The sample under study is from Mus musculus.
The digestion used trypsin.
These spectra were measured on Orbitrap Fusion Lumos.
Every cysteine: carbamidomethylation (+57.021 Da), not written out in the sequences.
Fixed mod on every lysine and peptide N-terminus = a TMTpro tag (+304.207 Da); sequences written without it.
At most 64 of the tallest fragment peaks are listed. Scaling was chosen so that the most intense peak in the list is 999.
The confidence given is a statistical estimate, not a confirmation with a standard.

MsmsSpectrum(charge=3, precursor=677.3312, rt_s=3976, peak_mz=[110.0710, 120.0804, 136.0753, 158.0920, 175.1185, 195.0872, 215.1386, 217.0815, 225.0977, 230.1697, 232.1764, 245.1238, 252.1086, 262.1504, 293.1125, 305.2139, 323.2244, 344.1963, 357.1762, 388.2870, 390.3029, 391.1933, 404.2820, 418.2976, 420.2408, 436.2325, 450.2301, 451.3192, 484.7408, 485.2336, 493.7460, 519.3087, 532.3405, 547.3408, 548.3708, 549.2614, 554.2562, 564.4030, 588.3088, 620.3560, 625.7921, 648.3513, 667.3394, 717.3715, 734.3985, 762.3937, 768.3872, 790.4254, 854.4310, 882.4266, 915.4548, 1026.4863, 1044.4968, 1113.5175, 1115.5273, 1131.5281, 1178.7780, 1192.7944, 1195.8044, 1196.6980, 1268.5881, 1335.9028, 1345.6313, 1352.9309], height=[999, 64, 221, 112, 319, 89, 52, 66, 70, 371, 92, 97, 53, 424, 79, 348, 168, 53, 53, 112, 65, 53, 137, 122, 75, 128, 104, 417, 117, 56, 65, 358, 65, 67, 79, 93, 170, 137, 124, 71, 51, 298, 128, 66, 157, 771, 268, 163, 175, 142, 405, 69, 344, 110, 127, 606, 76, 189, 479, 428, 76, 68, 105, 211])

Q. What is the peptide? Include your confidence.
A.
1. VDENHSEFTLYESR - 99%

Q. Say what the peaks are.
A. H immonium (110.0710); F immonium (120.0804); Y immonium (136.0753); y(1)-17 (158.0920); y(1) (175.1185); int(TL) (215.1386); int(SE) (217.0815); int(HS) (225.0977); y(2)-17 (245.1238); int(NH) (252.1086); y(2) (262.1504); int(YE) (293.1125); tag ion (305.2139); y(3) (391.1933); b(1) (404.2820); b(5)^2+ (450.2301); b(6)-18^2+ (484.7408); b(6)-17^2+ (485.2336); b(6)^2+ (493.7460); b(2) (519.3087); b(7)-18^2+ (549.2614); y(4) (554.2562); a(3) (620.3560); y(10)-18^2+ (625.7921); b(3) (648.3513); y(5) (667.3394); a(4) (734.3985); b(4) (762.3937); y(6) (768.3872); b(5)-17 (882.4266); y(7) (915.4548); y(8)-18 (1026.4863); y(8) (1044.4968); y(9)-18 (1113.5175); b(7) (1115.5273); y(9) (1131.5281); y(10) (1268.5881); b(9)-18 (1345.6313)